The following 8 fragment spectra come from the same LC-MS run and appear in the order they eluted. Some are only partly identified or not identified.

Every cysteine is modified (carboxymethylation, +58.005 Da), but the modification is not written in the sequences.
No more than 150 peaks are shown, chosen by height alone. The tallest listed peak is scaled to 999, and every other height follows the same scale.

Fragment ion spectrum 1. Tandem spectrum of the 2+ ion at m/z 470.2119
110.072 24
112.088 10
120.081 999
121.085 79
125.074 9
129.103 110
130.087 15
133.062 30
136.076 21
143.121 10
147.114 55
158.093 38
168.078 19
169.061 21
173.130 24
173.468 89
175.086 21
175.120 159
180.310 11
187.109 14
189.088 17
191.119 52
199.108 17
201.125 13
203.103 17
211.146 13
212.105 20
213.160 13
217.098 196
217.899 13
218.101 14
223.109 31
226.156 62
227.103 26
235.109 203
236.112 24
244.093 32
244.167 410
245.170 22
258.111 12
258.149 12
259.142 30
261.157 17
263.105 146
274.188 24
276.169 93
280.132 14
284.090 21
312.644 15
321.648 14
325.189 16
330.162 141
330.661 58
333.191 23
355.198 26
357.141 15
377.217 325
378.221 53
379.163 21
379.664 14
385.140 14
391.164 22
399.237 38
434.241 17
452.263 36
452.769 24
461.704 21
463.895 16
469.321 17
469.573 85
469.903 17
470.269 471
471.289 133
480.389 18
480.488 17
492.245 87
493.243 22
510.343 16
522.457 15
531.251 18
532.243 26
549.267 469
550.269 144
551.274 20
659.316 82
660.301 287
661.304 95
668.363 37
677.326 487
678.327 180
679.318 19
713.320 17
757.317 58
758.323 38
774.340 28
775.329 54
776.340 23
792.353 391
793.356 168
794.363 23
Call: FDQGDTTR
Match probability: 0.99
Not ruled out: n/a
Error: -0.1 ppm
Explained intensity: 64%
Bond coverage: 7 of 7
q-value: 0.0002
Identified fragments: 175.120 [y1]; 276.169 [y2]; 377.217 [y3]; 492.245 [y4]; 549.267 [y5]; 677.326 [y6]; 792.353 [y7]; 263.105 [b2]; 391.164 [b3]; 158.093 [y1-NH3]; 259.142 [y2-NH3]; 531.251 [y5-H2O]; 532.243 [y5-NH3]; 659.316 [y6-H2O]; 660.301 [y6-NH3]; 330.162 [y6-H2O(2+)]; 774.340 [y7-H2O]; 775.329 [y7-NH3]; 235.109 [a2]; 461.704 [p-NH3(2+)]; 203.103 [int(TT)]; 244.093 [int(DQ)]; 112.088 [immonium R-NH3]; 120.081 [immonium F]; 121.085 [immonium F+i]; 236.112 [a2+i]; 330.661 [y6-H2O(2+)+i]; 378.221 [y3+i]; 550.269 [y5+i]; 551.274 [y5+2i]; 661.304 [y6-NH3+i]; 678.327 [y6+i]; 793.356 [y7+i]; 794.363 [y7+2i]

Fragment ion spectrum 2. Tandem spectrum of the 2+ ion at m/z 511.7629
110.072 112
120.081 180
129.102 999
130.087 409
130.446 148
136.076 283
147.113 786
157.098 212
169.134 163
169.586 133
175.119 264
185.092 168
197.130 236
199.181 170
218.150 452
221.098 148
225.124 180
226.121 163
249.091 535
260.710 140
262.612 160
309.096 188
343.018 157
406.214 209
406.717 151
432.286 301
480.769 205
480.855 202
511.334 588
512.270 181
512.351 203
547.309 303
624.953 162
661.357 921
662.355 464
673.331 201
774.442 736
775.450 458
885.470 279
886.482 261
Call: M(ox)TLNDTLAK
Match probability: 0.99
Not ruled out: n/a
Error: -0.1 ppm
Explained intensity: 55%
Bond coverage: 6 of 8
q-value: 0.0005
Identified fragments: 147.113 [y1]; 218.150 [y2]; 432.286 [y4]; 547.309 [y5]; 661.357 [y6]; 774.442 [y7]; 249.091 [b2]; 129.102 [y1-H2O]; 130.087 [y1-NH3]; 185.092 [b2-CH4SO]; 221.098 [a2]; 662.355 [y6+i]; 775.450 [y7+i]

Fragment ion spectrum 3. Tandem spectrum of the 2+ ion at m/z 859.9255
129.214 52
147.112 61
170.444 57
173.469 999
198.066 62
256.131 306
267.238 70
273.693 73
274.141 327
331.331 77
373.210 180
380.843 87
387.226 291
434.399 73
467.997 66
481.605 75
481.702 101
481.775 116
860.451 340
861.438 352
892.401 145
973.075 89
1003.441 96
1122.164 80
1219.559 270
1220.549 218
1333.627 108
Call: SSVLIAQQTDTSDPEK
Match probability: 0.90
Not ruled out: n/a
Error: -0.3 ppm
Explained intensity: 35%
Bond coverage: 6 of 15
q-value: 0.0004
Identified fragments: 147.112 [y1]; 373.210 [y3]; 892.401 [y8]; 1219.559 [y11]; 274.141 [b3]; 387.226 [b4]; 1003.441 [y9-NH3]; 256.131 [b3-H2O]

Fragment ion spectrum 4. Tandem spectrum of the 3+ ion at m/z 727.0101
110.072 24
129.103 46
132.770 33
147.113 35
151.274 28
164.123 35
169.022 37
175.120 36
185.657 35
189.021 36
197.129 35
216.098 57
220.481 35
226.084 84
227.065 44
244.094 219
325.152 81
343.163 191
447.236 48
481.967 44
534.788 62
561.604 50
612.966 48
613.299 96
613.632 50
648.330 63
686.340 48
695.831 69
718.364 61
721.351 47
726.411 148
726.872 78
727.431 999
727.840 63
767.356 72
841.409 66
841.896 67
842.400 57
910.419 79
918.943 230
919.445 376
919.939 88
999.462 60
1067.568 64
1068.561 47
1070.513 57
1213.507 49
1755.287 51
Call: QDVPGPASSGAAAASAHAADWNK
Match probability: 0.90
Not ruled out: n/a
Error: -0.2 ppm
Explained intensity: 50%
Bond coverage: 8 of 22
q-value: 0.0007
Identified fragments: 147.113 [y1]; 447.236 [y3]; 841.409 [y7]; 999.462 [y9]; 1070.513 [y10]; 841.896 [y18(2+)]; 918.943 [y20(2+)]; 612.966 [y20(3+)]; 244.094 [b2]; 343.163 [b3]; 129.103 [y1-H2O]; 686.340 [y6-H2O]; 910.419 [y20-NH3(2+)]; 226.084 [b2-H2O]; 227.065 [b2-NH3]; 325.152 [b3-H2O]; 216.098 [a2]; 721.351 [p-NH3(3+)]; 197.129 [int(VP)]; 110.072 [immonium H]; 613.299 [y20(3+)+i]; 613.632 [y20(3+)+2i]; 842.400 [y18(2+)+i]; 919.445 [y20(2+)+i]; 919.939 [y20(2+)+2i]

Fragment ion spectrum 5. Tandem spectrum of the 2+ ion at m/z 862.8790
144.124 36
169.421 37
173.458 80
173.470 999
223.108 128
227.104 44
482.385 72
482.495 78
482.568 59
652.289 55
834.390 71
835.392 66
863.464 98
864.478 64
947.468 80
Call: SYDGPEEIEADGLSDK
Match probability: 0.60
Not ruled out: n/a
Identified fragments: 834.390 [y8]; 947.468 [y9]; 223.108 [a2]; 835.392 [y8+i]

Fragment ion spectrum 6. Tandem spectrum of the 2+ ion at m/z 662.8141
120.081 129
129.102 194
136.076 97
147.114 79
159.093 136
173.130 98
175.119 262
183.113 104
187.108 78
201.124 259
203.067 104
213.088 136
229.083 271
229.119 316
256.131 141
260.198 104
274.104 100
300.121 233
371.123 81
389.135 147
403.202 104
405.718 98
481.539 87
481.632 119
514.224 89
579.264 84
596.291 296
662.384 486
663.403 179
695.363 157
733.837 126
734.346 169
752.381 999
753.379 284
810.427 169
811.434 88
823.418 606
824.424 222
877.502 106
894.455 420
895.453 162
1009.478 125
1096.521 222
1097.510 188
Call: LDSDAAGVFCIR
Match probability: 0.99
Not ruled out: n/a
Error: +0.6 ppm
Explained intensity: 57%
Bond coverage: 8 of 11
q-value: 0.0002
Identified fragments: 175.119 [y1]; 596.291 [y4]; 695.363 [y5]; 752.381 [y6]; 823.418 [y7]; 894.455 [y8]; 1009.478 [y9]; 1096.521 [y10]; 229.119 [b2]; 579.264 [y4-NH3]; 201.124 [a2]; 203.067 [int(DS)]; 274.104 [int(SDA)]; 389.135 [int(DSDA)]; 120.081 [immonium F]; 753.379 [y6+i]; 824.424 [y7+i]; 895.453 [y8+i]

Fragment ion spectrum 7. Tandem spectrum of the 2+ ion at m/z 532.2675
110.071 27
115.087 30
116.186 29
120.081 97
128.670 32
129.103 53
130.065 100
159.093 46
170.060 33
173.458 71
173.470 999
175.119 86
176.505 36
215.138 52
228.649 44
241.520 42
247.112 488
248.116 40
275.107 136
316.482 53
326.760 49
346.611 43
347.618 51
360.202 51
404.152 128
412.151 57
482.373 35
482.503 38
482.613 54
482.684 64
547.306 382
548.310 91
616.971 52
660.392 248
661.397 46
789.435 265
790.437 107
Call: CLEIGALMR
Match probability: 0.98
Not ruled out: n/a
Error: +0.2 ppm
Explained intensity: 47%
Bond coverage: 4 of 8
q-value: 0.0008
Identified fragments: 175.119 [y1]; 547.306 [y5]; 660.392 [y6]; 789.435 [y7]; 275.107 [b2]; 404.152 [b3]; 247.112 [a2]; 248.116 [a2+i]; 548.310 [y5+i]; 661.397 [y6+i]; 790.437 [y7+i]

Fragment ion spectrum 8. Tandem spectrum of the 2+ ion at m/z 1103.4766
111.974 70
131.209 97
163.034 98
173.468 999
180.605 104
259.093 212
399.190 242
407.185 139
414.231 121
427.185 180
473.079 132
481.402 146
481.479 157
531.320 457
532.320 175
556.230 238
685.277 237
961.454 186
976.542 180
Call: (pyro)-QTDVEEWTSWDEDAPTSVK
Match probability: 0.90
Not ruled out: n/a
Error: +0.0 ppm
Explained intensity: 41%
Bond coverage: 5 of 18
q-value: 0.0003
Identified fragments: 531.320 [y5]; 961.454 [y9]; 427.185 [b4]; 556.230 [b5]; 685.277 [b6]; 399.190 [a4]; 532.320 [y5+i]

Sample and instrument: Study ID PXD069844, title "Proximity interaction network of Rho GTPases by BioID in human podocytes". The biological source of the sample is Homo sapiens. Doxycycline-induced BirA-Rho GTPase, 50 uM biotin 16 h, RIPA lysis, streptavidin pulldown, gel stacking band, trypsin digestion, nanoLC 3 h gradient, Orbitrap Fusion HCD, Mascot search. Experimental condition: material: immortalized podocytes, streptavidin pulldown; treatment: BioID bait Rac1; genotype: wild type. The sample was digested using trypsin. Recorded on Orbitrap Fusion.